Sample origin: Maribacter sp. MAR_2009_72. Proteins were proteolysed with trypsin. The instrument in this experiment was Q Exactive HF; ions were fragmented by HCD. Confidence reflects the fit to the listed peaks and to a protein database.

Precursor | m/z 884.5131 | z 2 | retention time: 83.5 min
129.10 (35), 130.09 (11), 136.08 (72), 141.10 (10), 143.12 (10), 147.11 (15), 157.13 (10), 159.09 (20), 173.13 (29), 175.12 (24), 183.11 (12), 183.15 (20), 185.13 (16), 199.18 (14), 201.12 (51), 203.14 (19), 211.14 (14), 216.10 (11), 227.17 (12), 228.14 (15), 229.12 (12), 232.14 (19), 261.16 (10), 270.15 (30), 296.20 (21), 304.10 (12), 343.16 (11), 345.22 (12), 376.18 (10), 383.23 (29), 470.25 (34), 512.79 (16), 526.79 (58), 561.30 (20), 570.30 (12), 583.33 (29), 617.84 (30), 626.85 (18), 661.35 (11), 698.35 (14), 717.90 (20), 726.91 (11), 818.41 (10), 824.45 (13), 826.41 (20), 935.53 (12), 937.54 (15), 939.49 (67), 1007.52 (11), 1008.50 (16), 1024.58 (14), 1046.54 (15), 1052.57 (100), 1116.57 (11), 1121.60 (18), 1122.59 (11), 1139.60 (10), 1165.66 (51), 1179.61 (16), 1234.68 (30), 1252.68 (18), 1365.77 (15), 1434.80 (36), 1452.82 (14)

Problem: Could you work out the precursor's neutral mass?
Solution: 1767.012 Da, from (m/z − 1.00728) × 2.

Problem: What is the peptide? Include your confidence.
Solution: IDTRPDQLILSLSLAL
Assignment confidence: 99%

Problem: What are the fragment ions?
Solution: 185.13 = y2-H2O, 199.18 = int LI-CO, 201.12 = a2, 203.14 = y2, 227.17 = int LI, 229.12 = b2, 470.25 = b8(2+), 526.79 = b9(2+), 583.33 = b10(2+), 617.84 = b11-H2O(2+), 626.85 = b11(2+), 698.35 = b6, 717.90 = b13-H2O(2+), 726.91 = b13(2+), 826.41 = b7, 939.49 = b8, 1024.58 = a9, 1052.57 = b9, 1165.66 = b10, 1234.68 = b11-H2O, 1252.68 = b11, 1365.77 = b12, 1434.80 = b13-H2O, 1452.82 = b13

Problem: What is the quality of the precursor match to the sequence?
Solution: The m/z calculates to 884.5144, so the error is -1.4 ppm.

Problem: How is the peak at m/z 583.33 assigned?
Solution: The m/z 583.33 peak is b10(2+), meaning the first 10 residues (IDTRPDQLIL), charge 2+.